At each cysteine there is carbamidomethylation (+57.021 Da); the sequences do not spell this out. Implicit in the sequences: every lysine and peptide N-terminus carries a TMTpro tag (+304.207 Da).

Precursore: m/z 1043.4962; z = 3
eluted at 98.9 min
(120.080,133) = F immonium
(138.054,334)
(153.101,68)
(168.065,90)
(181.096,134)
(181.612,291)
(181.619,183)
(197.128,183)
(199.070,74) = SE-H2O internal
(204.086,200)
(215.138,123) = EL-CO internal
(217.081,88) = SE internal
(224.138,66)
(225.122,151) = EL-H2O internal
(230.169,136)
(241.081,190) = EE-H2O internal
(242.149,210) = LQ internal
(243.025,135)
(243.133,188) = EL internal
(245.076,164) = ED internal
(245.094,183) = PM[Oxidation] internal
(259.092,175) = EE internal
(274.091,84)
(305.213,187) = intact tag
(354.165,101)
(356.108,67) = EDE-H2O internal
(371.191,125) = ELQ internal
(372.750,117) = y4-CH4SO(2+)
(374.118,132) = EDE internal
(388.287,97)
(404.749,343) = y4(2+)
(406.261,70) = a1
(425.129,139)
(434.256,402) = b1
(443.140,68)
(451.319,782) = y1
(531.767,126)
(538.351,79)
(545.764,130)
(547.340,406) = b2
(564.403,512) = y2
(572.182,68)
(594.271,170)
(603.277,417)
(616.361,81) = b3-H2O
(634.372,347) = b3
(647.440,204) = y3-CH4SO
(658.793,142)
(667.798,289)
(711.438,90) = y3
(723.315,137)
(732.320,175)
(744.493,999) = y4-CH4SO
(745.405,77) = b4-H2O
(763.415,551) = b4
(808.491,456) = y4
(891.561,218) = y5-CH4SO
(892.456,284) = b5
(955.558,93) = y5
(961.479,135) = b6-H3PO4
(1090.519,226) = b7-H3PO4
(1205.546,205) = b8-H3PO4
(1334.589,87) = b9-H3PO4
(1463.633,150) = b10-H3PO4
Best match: ELSEES[Phospho]EDEELQLEEFPM[Oxidation]LK [99%]
PTMs: phosphorylation on S6 and oxidation on M18
Precursor mass error: -0.8 ppm
Bond coverage: 10 of 19
Source protein: DnaJ homolog subfamily C member 2 (DNAJC2, Q99543)
Position in protein: 58-77
Protein's organism: Homo sapiens
Neutral mass: 3127.467 Da
Order not fixed by the main ion series: S6-E15

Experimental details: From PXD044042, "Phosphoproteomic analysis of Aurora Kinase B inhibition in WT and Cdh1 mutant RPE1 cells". The specimen is from Homo sapiens. The proteins had been digested by trypsin. Which instrument and fragmentation? Orbitrap Eclipse and HCD.